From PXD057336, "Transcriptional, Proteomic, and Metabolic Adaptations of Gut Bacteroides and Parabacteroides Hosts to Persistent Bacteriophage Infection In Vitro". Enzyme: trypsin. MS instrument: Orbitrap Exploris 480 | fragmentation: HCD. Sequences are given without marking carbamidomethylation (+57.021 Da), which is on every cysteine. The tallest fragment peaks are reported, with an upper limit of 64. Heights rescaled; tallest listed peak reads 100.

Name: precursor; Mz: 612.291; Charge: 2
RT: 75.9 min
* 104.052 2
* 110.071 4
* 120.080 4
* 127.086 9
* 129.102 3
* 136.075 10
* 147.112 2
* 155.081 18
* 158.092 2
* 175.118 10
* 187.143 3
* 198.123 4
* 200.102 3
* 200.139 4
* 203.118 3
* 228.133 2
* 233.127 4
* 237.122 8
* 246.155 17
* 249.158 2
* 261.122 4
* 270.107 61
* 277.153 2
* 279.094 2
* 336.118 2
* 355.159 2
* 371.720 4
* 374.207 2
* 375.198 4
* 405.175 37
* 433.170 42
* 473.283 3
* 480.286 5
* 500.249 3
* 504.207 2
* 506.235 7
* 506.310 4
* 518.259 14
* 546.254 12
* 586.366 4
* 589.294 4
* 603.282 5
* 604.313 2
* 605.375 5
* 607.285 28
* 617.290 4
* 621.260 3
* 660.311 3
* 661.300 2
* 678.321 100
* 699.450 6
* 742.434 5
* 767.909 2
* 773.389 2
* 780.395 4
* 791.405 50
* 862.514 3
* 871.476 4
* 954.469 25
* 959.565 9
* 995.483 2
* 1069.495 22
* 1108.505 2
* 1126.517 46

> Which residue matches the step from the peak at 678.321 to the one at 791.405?
The peaks are 113.084 apart, matching leucine or isoleucine (L/I) with residue mass 113.084.

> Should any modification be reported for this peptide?
None.

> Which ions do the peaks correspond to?
| m/z | ion |
|---|---|
| 678.321 | y6+ |
| 270.107 | b3+ |
| 791.405 | y7+ |
| 1126.517 | y10+ |
| 433.170 | b4+ |
| 405.175 | a4+ |
| 607.285 | y5+ |
| 954.469 | y8+ |
| 1069.495 | y9+ |
| 155.081 | b2+ |
| 246.155 | y2+ |
| 518.259 | a5+ |
| 546.254 | b5+ |
| 175.118 | y1+ |
| 136.075 | imm. Y |
| 127.086 | a2+ |
| 506.235 | y4+ |
| 603.282 | precursor-H2O++ |
| 589.294 | a6+ |
| 375.198 | y3+ |
| 617.290 | b6+ |
| 660.311 | y6-H2O+ |
| 336.118 | internal-GDY |
| 249.158 | internal-YI-CO |
| 661.300 | y6-NH3+ |
| 277.153 | internal-YI |
| 104.052 | imm. M |
| 773.389 | y7-H2O+ |
| 158.092 | y1-NH3+ |
| 1108.505 | y10-H2O+ |

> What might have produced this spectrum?
* PGDYIATMEAR, firm, 99%

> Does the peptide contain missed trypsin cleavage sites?
Missed sites: 0.

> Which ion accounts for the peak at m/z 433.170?
That peak, m/z 433.170, is b4+: the first 4 residues (PGDY), charge 1+.

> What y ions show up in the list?
y1, y2, y3, y4, y5, y6, y7, y8, y9 and y10.

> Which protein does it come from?
Alpha-galactosidase NEW3 domain-containing protein (DWX27_05230, A0A3E4L158, Bacteroides intestinalis), residues 327 to 337.